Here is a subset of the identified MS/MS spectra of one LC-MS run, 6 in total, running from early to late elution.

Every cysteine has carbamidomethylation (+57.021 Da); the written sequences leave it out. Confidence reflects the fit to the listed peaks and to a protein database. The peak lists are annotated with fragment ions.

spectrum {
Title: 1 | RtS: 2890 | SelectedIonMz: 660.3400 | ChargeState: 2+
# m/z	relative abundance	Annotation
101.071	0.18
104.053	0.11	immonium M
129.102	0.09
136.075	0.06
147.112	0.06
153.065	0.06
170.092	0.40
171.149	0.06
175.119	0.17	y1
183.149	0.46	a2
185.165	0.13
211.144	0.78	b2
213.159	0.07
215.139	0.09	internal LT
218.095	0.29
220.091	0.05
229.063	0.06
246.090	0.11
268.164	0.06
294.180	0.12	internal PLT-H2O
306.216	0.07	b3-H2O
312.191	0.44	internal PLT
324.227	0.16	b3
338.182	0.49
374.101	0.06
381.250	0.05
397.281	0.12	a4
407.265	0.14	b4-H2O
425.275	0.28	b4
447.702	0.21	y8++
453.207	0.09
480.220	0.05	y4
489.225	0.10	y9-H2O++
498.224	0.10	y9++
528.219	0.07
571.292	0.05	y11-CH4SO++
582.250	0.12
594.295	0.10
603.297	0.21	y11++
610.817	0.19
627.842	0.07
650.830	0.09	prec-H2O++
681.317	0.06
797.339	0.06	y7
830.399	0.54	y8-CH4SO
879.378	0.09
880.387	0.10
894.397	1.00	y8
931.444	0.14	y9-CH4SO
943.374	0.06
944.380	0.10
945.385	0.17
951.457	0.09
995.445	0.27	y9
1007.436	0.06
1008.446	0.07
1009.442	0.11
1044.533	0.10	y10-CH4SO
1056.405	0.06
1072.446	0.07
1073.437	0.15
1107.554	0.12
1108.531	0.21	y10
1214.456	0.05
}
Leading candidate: LPLTPTTDM[+15.9949]ASR at M+1 (very high)

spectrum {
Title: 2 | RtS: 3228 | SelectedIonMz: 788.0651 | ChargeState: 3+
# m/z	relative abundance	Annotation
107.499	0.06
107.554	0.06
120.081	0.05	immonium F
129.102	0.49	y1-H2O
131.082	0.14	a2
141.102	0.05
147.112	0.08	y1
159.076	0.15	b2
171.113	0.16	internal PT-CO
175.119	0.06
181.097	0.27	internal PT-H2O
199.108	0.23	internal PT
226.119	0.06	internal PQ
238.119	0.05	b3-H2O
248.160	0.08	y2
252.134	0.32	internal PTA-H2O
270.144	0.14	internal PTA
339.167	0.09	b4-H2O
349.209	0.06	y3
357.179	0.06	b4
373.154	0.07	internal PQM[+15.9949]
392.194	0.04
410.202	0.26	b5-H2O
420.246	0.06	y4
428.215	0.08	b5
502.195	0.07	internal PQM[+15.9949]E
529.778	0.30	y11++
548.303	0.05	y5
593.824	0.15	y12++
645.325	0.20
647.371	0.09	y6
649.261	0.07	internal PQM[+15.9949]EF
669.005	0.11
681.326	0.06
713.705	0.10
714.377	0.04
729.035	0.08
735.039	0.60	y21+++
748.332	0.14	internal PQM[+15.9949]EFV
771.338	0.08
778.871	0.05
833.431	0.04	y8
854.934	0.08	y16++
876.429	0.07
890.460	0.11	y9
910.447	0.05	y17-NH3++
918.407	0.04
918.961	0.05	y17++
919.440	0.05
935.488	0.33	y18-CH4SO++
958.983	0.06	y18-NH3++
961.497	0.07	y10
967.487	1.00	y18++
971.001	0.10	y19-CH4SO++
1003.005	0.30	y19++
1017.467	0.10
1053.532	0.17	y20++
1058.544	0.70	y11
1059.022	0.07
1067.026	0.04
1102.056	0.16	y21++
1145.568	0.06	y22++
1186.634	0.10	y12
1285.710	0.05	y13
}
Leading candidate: ASPTAPQM[+15.9949]EFVKPAGADVQATTK at M+1 (very high)

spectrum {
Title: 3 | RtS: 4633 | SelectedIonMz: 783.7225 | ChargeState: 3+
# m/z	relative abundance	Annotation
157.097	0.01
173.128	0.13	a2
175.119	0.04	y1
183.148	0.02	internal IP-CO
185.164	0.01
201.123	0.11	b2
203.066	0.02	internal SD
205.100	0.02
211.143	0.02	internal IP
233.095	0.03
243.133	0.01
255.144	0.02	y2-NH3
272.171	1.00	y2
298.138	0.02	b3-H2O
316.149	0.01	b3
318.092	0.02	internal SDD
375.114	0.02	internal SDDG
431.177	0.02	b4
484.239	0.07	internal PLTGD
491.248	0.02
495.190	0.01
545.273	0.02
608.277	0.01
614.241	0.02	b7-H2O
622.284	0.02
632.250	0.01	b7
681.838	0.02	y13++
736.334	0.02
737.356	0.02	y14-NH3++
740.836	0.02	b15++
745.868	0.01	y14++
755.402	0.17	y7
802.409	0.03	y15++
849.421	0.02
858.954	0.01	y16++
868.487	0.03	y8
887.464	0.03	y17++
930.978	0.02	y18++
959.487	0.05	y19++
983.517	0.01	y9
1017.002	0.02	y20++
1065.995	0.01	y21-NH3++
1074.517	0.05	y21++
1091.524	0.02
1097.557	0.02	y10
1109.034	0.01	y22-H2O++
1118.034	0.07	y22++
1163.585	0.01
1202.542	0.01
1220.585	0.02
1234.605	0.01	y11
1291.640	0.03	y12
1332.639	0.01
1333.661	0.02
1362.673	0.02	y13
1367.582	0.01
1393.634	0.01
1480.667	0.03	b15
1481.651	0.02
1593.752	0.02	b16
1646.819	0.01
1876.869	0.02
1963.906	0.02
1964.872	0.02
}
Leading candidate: ISDDGSGLLQAGHNDIPLTGDPR at M+1 (very high)

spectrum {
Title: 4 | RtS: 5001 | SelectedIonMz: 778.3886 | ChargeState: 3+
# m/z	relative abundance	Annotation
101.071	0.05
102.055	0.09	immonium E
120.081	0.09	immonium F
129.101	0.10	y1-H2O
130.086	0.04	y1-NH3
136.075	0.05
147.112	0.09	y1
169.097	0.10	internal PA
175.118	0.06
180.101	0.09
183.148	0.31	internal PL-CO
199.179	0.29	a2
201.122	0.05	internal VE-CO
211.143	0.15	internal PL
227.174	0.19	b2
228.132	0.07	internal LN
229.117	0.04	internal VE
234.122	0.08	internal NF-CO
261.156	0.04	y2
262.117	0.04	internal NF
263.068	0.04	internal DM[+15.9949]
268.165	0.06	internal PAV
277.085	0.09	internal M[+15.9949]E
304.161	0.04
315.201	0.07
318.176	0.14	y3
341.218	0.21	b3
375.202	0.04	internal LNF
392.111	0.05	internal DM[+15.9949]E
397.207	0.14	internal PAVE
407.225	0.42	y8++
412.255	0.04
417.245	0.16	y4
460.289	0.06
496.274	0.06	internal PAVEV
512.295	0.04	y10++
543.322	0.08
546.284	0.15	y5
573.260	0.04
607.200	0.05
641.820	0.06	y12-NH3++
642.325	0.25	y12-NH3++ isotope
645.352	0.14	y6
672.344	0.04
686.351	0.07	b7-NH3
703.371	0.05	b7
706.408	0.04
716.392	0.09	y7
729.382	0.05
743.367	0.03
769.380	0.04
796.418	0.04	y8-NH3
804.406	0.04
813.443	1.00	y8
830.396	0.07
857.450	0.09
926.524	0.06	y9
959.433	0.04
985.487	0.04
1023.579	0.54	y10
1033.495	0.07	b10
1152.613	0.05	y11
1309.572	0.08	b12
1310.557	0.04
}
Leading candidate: LLNFSGATNDM[+15.9949]EPLPAVEVGNK at M+1 (very high)

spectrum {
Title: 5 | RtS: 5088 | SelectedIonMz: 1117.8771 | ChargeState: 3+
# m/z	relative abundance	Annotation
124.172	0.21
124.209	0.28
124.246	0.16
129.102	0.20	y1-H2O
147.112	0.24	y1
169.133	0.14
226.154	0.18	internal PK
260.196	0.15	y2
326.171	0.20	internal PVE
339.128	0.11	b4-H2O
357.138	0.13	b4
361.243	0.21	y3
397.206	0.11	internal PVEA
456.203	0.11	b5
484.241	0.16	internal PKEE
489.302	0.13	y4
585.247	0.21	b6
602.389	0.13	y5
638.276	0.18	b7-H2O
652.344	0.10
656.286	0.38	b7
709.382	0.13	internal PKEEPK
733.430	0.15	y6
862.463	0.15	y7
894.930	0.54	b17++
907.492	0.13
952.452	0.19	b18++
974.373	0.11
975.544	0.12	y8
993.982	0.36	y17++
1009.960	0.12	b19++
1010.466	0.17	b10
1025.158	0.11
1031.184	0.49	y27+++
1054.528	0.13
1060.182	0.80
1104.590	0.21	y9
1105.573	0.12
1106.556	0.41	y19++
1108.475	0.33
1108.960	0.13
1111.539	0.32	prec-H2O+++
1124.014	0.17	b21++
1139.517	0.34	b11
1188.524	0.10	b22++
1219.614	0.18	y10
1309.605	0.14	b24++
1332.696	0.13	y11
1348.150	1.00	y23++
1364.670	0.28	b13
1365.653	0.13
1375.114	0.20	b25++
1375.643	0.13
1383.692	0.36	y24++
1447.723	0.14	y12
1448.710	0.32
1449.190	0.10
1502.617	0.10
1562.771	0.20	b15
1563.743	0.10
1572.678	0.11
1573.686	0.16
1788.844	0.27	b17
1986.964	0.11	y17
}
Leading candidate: GDSPVEAPKEEPKPTPEDDLDELEMLQTLK at M+1 (very high)

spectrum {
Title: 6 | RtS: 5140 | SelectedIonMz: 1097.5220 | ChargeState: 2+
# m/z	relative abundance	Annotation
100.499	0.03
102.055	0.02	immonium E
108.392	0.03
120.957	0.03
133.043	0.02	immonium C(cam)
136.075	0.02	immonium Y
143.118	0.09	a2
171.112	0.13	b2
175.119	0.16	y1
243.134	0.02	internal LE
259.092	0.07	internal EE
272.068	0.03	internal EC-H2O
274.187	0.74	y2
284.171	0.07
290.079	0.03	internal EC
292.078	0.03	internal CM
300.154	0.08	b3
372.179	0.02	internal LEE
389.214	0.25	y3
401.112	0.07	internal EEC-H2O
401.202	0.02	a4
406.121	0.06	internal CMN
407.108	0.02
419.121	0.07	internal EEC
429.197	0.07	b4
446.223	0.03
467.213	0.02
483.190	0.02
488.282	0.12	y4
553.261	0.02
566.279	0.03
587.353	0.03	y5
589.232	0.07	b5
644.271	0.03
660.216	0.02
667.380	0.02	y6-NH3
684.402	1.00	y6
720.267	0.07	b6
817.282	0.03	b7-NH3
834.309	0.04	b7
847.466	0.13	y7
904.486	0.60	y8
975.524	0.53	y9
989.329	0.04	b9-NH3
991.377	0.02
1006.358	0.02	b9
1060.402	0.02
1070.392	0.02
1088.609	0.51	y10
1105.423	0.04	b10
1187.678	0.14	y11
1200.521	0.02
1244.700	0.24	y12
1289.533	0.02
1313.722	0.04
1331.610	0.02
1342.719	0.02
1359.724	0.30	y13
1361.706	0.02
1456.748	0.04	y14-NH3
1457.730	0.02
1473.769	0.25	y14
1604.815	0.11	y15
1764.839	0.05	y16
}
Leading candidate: GLEECMNN[+0.9840]GVLAGYPVVDVR at M+1 (high)

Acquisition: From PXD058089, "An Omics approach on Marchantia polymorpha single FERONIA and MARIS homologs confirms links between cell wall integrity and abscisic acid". Taxonomy: Marchantia polymorpha. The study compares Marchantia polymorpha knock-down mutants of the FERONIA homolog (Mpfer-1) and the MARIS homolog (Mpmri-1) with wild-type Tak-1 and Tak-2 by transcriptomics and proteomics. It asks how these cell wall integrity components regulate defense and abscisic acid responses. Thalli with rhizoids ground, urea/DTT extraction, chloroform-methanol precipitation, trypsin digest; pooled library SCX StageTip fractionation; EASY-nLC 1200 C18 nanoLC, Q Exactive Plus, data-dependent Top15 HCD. Conditions of this sample: run type: fraction series; material: thallus with rhizoids; pooled conditions: Tak-1, Tak-2, Mpfer-1, Mpmri-1; extract: strong cation exchange fractionation; fraction: SCX fraction 5. For digestion, trypsin was used. Acquisition details: instrument Q Exactive Plus, fragmentation HCD.